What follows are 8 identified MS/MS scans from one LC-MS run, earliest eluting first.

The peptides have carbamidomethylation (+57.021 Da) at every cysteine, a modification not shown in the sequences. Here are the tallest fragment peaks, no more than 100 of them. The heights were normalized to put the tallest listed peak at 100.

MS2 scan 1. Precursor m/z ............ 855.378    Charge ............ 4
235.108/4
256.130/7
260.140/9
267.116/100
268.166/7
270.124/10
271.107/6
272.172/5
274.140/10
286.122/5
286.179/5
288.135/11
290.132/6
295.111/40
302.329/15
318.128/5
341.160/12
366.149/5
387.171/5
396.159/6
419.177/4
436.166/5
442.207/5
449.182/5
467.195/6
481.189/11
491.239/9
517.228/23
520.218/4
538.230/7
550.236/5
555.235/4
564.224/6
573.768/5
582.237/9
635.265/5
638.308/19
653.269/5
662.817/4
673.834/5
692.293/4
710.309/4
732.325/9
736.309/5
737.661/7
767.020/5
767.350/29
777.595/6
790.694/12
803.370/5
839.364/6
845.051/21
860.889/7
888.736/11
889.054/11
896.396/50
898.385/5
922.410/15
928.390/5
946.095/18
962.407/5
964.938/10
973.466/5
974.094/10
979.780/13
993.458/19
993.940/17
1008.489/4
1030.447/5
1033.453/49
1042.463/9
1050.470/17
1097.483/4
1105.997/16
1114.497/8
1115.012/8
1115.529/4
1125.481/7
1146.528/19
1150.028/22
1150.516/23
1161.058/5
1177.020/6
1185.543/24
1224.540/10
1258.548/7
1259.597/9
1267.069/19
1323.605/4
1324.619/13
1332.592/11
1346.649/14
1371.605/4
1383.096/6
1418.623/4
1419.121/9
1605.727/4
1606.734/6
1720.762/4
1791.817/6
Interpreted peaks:
m/z 491.239: y4+
m/z 638.308: y5+ +F
m/z 767.350: y6+ +E
m/z 896.396: y7+ +E
m/z 1033.453: y8+ +H
m/z 517.228: y8++
m/z 1146.528: y9+ +L
m/z 573.768: y9++
m/z 1259.597: y10+ +L
m/z 1346.649: y11+ +S
m/z 673.834: y11++
m/z 1605.727: y13+ +CV
m/z 803.370: y13++
m/z 1720.762: y14+ +D
m/z 860.889: y14++
m/z 1791.817: y15+ +A
m/z 964.938: y16++ +H
m/z 993.458: y17++ +G
m/z 1050.470: y18++ +N
m/z 1114.497: y19++ +Q
m/z 1150.028: y20++ +A
m/z 767.020: y20+++
m/z 1185.543: y21++ +A
m/z 790.694: y21+++
m/z 1267.069: y22++ +Y
m/z 845.051: y22+++
m/z 1332.592: y23++ +M
m/z 888.736: y23+++
m/z 1383.096: y24++ +T
m/z 922.410: y24+++
m/z 1418.623: y25++ +A
m/z 946.095: y25+++
m/z 979.780: y26+++ +T
m/z 295.111: b2+ +YM
m/z 481.189: b3+ +W
m/z 582.237: b4+ +T
m/z 653.269: b5+ +A
m/z 1105.997: y19-NH3++
m/z 1177.020: y21-NH3++
m/z 1258.548: y22-NH3++
m/z 1323.605: y23-H2O++
m/z 564.224: b4-H2O+
m/z 635.265: b5-H2O+
m/z 736.309: b6-H2O+
m/z 267.116: a2+
m/z 235.108: int. YA
m/z 256.130: int. TAT-H2O
m/z 260.140: int. WT-CO
m/z 270.124: int. WT-H2O
m/z 274.140: int. TAT
m/z 288.135: int. WT
m/z 290.132: int. MW-CO
m/z 318.128: int. MW
m/z 366.149: int. MYA
m/z 396.159: int. TMY
m/z 419.177: int. MWT
m/z 467.195: int. ATMY
m/z 1419.121: y25++ 13C
m/z 1606.734: y13+ 13C
Matches:
* YMWTATMYAAQNGHADCVSLLHEEFGMQR as its M+1 isotope (prob. 99%)

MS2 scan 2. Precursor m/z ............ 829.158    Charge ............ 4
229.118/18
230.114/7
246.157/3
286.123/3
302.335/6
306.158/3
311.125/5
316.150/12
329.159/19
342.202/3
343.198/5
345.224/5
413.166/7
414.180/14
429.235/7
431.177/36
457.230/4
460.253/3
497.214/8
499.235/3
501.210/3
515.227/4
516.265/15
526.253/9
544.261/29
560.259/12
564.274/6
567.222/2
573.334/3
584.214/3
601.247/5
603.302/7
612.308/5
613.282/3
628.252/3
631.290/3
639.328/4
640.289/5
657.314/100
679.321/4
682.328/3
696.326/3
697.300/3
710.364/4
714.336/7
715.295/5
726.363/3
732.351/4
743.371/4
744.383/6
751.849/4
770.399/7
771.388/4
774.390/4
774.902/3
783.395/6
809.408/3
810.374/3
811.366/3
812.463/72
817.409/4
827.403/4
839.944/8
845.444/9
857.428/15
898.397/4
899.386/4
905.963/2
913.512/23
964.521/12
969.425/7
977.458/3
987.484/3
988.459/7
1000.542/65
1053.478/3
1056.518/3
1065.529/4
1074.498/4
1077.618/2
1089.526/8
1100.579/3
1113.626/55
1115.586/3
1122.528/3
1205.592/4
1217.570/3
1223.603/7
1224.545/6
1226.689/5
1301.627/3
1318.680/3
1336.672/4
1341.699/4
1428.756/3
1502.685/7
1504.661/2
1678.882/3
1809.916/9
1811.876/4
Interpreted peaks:
m/z 560.259: y4+
m/z 657.314: y5+ +P
m/z 329.159: y5++
m/z 770.399: y6+ +L
m/z 857.428: y7+ +S
m/z 988.459: y8+ +M
m/z 1089.526: y9+ +T
m/z 1217.570: y10+ +Q
m/z 1502.685: y13+ +PGM
m/z 751.849: y13++
m/z 1205.592: y21++
m/z 564.274: b5+
m/z 845.444: b8+ +PAI
m/z 1065.529: b10+ +GY
m/z 1223.603: b12+ +GT
m/z 612.308: b12++
m/z 1336.672: b13+ +I
m/z 783.395: b15++ +TQ
m/z 1678.882: b16+ +L
m/z 839.944: b16++
m/z 1809.916: b17+ +M
m/z 640.289: y5-NH3+
m/z 603.302: b12-H2O++
m/z 1318.680: b13-H2O+
m/z 710.364: b14-H2O++
m/z 774.390: b15-H2O++
m/z 774.902: b15-NH3++
m/z 286.123: int. MPG
m/z 306.158: int. HPA
m/z 343.198: int. ITQ
m/z 414.180: int. PGMQ
m/z 515.227: int. PGMQT
Matches:
* PIESHPAIGYGTITQLMPGMQTMSLPPQCR as its M+2 isotope (prob. 99%)

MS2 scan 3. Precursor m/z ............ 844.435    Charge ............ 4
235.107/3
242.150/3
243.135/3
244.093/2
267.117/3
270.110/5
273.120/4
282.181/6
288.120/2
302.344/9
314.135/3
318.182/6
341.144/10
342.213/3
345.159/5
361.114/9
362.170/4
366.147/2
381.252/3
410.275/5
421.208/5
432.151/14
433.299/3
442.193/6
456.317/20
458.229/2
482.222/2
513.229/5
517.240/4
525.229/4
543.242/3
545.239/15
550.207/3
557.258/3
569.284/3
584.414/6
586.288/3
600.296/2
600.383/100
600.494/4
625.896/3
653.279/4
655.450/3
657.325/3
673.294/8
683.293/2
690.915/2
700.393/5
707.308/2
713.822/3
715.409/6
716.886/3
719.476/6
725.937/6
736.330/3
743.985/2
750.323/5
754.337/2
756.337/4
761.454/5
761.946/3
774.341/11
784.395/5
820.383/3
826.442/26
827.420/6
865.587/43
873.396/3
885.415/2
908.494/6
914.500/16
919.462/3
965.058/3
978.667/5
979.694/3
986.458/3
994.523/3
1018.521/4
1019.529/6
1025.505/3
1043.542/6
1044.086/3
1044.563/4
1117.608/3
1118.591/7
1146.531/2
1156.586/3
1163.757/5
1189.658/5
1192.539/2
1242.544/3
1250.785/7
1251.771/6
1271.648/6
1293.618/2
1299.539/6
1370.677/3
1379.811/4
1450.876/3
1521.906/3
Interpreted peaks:
m/z 456.317: y4+
m/z 584.414: y5+ +K
m/z 655.450: y6+ +A
m/z 865.587: y8+ +PL
m/z 433.299: y8++
m/z 978.667: y9+ +I
m/z 1163.757: y11+ +GQ
m/z 1250.785: y12+ +S
m/z 625.896: y12++
m/z 1379.811: y13+ +E
m/z 1450.876: y14+ +A
m/z 725.937: y14++
m/z 1521.906: y15+ +A
m/z 761.454: y15++
m/z 908.494: y17++ +MY
m/z 965.058: y18++ +L
m/z 1044.086: y20++ +SA
m/z 361.114: b3+ +AEC
m/z 432.151: b4+ +A
m/z 545.239: b5+ +I
m/z 673.294: b6+ +Q
m/z 774.341: b7+ +T
m/z 756.337: b7-H2O+
m/z 270.110: int. AES-H2O
m/z 273.120: int. SGQ
m/z 282.181: int. PLA
m/z 288.120: int. AES
m/z 314.135: int. TPD
m/z 345.159: int. CAI
m/z 366.147: int. MYA
m/z 410.275: int. PLAK
m/z 442.193: int. QTPD
m/z 513.229: int. PDTQA
Matches:
* AECAIQTPDTQASALMYAAESGQIPLAKPLVK as its M+2 isotope (prob. 95%)

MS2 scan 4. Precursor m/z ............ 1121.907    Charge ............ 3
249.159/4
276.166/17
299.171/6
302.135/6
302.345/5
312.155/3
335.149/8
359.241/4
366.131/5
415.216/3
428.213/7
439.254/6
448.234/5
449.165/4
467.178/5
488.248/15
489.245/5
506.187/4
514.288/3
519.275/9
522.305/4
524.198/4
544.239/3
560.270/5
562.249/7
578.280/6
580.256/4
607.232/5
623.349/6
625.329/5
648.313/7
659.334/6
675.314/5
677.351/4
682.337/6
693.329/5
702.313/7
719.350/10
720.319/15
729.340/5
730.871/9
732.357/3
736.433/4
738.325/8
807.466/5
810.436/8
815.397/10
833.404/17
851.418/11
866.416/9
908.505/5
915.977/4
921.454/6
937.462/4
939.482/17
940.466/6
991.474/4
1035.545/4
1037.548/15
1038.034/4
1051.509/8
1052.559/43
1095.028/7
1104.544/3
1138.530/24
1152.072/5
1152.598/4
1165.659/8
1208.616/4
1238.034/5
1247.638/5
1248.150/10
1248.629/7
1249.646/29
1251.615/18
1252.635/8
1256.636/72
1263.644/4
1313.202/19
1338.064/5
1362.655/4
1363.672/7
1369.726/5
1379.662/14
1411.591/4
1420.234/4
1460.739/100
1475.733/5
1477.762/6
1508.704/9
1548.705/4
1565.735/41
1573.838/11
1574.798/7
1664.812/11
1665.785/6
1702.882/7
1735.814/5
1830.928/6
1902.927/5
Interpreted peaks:
m/z 359.241: y3+ +AIR
m/z 522.305: y4+ +Y
m/z 623.349: y5+ +T
m/z 736.433: y6+ +L
m/z 807.466: y7+ +A
m/z 908.505: y8+ +T
m/z 1037.548: y9+ +E
m/z 519.275: y9++
m/z 1152.598: y10+ +D
m/z 1249.646: y11+ +P
m/z 625.329: y11++
m/z 1363.672: y12+ +N
m/z 682.337: y12++
m/z 1460.739: y13+ +P
m/z 730.871: y13++
m/z 1573.838: y14+ +I
m/z 1702.882: y15+ +E
m/z 1830.928: y16+ +K
m/z 915.977: y16++
m/z 1095.028: y19++ +DNE
m/z 1256.636: y22++ +PLL
m/z 1313.202: y23++ +L
m/z 1369.726: y24++ +L
m/z 1420.234: y25++ +T
m/z 1477.762: y26++ +D
m/z 524.198: b5+
m/z 738.325: b7+ +TL
m/z 851.418: b8+ +L
m/z 1247.638: y22-H2O++
m/z 1248.150: y22-NH3++
m/z 506.187: b5-H2O+
m/z 607.232: b6-H2O+
m/z 720.319: b7-H2O+
m/z 833.404: b8-H2O+
m/z 302.135: int. ETA
m/z 366.131: int. SYD
m/z 415.216: int. ETAL
m/z 439.254: int. PLLD
m/z 467.178: int. TSYD
Matches:
* GTSYDTLLPLLDNEKEIPNPDETALTYAIR as its M+1 isotope (prob. 99%)

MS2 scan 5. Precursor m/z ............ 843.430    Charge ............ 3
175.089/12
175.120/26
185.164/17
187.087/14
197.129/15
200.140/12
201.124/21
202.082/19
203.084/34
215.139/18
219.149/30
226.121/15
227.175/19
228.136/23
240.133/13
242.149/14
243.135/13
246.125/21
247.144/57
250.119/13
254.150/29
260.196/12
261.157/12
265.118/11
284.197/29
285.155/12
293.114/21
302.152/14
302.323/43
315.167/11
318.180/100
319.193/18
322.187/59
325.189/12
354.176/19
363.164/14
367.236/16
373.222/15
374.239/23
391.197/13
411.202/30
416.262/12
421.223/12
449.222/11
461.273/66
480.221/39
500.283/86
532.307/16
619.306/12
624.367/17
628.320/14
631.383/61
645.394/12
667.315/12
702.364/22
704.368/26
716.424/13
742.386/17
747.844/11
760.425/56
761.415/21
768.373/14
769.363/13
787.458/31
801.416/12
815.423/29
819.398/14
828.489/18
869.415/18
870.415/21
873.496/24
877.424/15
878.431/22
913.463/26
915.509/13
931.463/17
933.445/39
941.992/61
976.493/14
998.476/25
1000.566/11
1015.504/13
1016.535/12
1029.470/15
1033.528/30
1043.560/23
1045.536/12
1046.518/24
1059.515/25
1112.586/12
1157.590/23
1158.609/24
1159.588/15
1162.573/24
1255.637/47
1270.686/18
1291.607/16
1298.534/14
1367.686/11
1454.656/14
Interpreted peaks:
m/z 260.196: y2+ +IK
m/z 374.239: y3+ +N
m/z 461.273: y4+ +S
m/z 631.383: y6+ +GI
m/z 760.425: y7+ +E
m/z 873.496: y8+ +I
m/z 1033.528: y9+ +C
m/z 1162.573: y10+ +E
m/z 1291.607: y11+ +E
m/z 1454.656: y12+ +Y
m/z 247.144: b2+ +FV
m/z 318.180: b3+ +A
m/z 449.222: b4+ +M
m/z 702.364: b7+ +PGV
m/z 1015.504: y9-H2O+
m/z 219.149: a2+
m/z 421.223: a4+
m/z 254.150: int. PGV
m/z 302.152: int. VAM
m/z 315.167: int. ISN
m/z 367.236: int. PGVL
Matches:
* FVAMPGVLSGLYEECIEGISNIK as its M+2 isotope (prob. 99%)

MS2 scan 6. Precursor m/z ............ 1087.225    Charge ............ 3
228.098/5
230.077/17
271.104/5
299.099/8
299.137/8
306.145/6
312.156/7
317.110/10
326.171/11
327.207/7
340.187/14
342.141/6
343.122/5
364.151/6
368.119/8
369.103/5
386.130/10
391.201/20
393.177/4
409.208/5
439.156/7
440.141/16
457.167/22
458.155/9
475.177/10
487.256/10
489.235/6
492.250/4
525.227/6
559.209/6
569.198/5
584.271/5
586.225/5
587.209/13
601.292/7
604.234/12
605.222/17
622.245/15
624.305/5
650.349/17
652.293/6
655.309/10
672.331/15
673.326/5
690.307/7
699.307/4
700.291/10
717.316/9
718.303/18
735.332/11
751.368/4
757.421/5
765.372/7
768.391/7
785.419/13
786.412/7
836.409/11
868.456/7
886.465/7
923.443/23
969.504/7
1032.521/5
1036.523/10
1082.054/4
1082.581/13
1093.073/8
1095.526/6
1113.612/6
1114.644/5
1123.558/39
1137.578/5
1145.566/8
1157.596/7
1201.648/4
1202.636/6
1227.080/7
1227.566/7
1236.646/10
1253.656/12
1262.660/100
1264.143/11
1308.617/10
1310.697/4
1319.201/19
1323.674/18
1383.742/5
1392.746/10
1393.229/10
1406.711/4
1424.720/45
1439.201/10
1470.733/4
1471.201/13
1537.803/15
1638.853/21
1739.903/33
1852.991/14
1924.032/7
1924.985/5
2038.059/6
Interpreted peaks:
m/z 650.349: y6+
m/z 765.372: y7+ +D
m/z 836.409: y8+ +A
m/z 923.443: y9+ +S
m/z 1036.523: y10+ +L
m/z 1123.558: y11+ +S
m/z 1236.646: y12+ +I
m/z 1323.674: y13+ +S
m/z 1424.720: y14+ +T
m/z 1537.803: y15+ +I
m/z 1638.853: y16+ +T
m/z 1739.903: y17+ +T
m/z 1852.991: y18+ +L
m/z 1924.032: y19+ +A
m/z 2038.059: y20+ +N
m/z 1093.073: y21++ +F
m/z 1157.596: y22++ +E
m/z 1262.660: y24++ +PL
m/z 1319.201: y25++ +L
m/z 1392.746: y26++ +F
m/z 230.077: b2+ +DN
m/z 317.110: b3+ +S
m/z 475.177: b5+ +SA
m/z 622.245: b6+ +F
m/z 735.332: b7+ +L
m/z 1406.711: y14-H2O+
m/z 1253.656: y24-H2O++
m/z 1310.697: y25-NH3++
m/z 1383.742: y26-H2O++
m/z 299.099: b3-H2O+
m/z 386.130: b4-H2O+
m/z 457.167: b5-H2O+
m/z 458.155: b5-NH3+
m/z 604.234: b6-H2O+
m/z 605.222: b6-NH3+
m/z 717.316: b7-H2O+
m/z 718.303: b7-NH3+
m/z 306.145: int. SAF
m/z 340.187: int. PLE
m/z 393.177: int. SSAF
m/z 487.256: int. PLEF
m/z 672.331: int. PLEFNA
Matches:
* DNSSAFLPLEFNALTTITSISLSADNSSSKK as its M+1 isotope (prob. 99%)

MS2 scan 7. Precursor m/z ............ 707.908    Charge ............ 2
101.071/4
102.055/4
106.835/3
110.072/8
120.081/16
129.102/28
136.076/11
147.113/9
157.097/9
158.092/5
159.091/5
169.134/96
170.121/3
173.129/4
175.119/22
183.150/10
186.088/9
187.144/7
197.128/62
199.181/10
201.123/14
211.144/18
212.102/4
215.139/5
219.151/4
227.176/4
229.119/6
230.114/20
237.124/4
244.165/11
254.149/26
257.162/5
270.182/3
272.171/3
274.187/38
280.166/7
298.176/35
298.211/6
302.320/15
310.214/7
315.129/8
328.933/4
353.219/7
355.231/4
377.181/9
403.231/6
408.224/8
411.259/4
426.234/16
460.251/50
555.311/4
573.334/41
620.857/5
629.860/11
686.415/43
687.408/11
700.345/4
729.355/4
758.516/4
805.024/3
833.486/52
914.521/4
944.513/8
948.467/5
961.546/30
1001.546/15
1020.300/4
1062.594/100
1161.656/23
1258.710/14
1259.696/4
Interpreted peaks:
m/z 175.119: y1+ +R
m/z 274.187: y2+ +V
m/z 403.231: y3+ +E
m/z 460.251: y4+ +G
m/z 573.334: y5+ +L
m/z 686.415: y6+ +L
m/z 833.486: y7+ +F
m/z 961.546: y8+ +Q
m/z 1062.594: y9+ +T
m/z 1161.656: y10+ +V
m/z 1258.710: y11+ +P
m/z 629.860: y11++
m/z 157.097: b1+ +(carb)-L
m/z 254.149: b2+ +P
m/z 353.219: b3+ +V
m/z 158.092: y1-NH3+
m/z 257.162: y2-NH3+
m/z 944.513: y8-NH3+
m/z 620.857: y11-H2O++
m/z 129.102: a1+
m/z 169.134: int. PV-CO
m/z 173.129: int. VT-CO
m/z 197.128: int. PV
m/z 199.181: int. LL-CO
m/z 201.123: int. VT
m/z 212.102: int. TQ-H2O
m/z 227.176: int. LL
m/z 229.119: int. EV
m/z 230.114: int. TQ
m/z 280.166: int. PVT-H2O
m/z 298.176: int. PVT
m/z 377.181: int. TQF
m/z 426.234: int. PVTQ
m/z 101.071: immonium Q
m/z 102.055: immonium E
m/z 120.081: immonium F
Matches:
* (carb)-LPVTQFLLGEVR (prob. 90%)

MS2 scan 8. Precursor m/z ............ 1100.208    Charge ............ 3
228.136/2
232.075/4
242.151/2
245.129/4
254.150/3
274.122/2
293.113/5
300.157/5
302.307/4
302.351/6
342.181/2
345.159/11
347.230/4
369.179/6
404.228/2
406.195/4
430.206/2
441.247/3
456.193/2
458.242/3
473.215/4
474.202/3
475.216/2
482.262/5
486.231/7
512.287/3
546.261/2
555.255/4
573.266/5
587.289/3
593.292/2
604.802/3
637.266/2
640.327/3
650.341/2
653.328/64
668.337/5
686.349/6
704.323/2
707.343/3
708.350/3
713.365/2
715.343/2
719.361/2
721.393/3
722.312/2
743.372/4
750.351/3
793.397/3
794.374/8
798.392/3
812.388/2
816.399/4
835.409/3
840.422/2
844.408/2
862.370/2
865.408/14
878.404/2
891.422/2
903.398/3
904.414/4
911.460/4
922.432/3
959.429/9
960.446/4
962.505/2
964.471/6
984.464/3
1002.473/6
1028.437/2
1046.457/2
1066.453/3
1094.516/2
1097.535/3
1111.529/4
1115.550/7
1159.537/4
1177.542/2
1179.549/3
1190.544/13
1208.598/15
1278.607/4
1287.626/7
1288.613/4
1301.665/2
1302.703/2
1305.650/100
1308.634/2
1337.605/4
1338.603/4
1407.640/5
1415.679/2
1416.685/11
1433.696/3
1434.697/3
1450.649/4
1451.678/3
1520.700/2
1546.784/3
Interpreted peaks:
m/z 347.230: y3+ +SLK
m/z 593.292: y5+ +MD
m/z 707.343: y6+ +N
m/z 794.374: y7+ +S
m/z 865.408: y8+ +A
m/z 964.471: y9+ +V
m/z 1111.529: y10+ +F
m/z 1208.598: y11+ +P
m/z 604.802: y11++
m/z 1305.650: y12+ +P
m/z 653.328: y12++
m/z 1433.696: y13+ +Q
m/z 1546.784: y14+ +L
m/z 300.157: b3+ +ADI
m/z 486.231: b4+ +W
m/z 573.266: b5+ +S
m/z 686.349: b6+ +L
m/z 743.372: b7+ +G
m/z 903.398: b8+ +C
m/z 1002.473: b9+ +V
m/z 1115.550: b10+ +I
m/z 1278.607: b11+ +Y
m/z 1407.640: b12+ +E
m/z 1094.516: y10-NH3+
m/z 1287.626: y12-H2O+
m/z 1288.613: y12-NH3+
m/z 1415.679: y13-H2O+
m/z 1416.685: y13-NH3+
m/z 708.350: y13-H2O++
m/z 555.255: b5-H2O+
m/z 668.337: b6-H2O+
m/z 984.464: b9-H2O+
m/z 1097.535: b10-H2O+
m/z 458.242: a4+
m/z 232.075: int. CA
m/z 242.151: int. LQ
m/z 245.129: int. PF
m/z 274.122: int. LC
m/z 293.113: int. YE
m/z 342.181: int. PPF
m/z 345.159: int. LCA
m/z 406.195: int. IYE
m/z 441.247: int. PPFV
m/z 473.215: int. CALQ
m/z 474.202: int. ELCA
m/z 512.287: int. PPFVA
m/z 1434.697: y13+ 13C
Matches:
* ADIWSLGCVIYELCALQPPFVASNMDSLK as its M+1 isotope (prob. 99%)

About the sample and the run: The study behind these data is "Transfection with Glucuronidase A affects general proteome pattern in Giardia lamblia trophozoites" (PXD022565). The origin of the sample is Giardia duodenalis assemblage B. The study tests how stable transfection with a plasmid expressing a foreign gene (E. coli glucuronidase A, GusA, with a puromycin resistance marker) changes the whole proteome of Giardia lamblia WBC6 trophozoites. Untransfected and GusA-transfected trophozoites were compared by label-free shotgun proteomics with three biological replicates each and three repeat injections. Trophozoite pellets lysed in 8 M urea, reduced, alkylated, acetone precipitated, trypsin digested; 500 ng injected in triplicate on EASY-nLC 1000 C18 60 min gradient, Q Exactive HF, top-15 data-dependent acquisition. Sample conditions: strain: WBC6; material: trophozoites; genotype: wild type (untransfected); medium: modified TYI-S-33. The protease used was trypsin. Peptides were fragmented with HCD and the spectra were recorded on Q Exactive HF.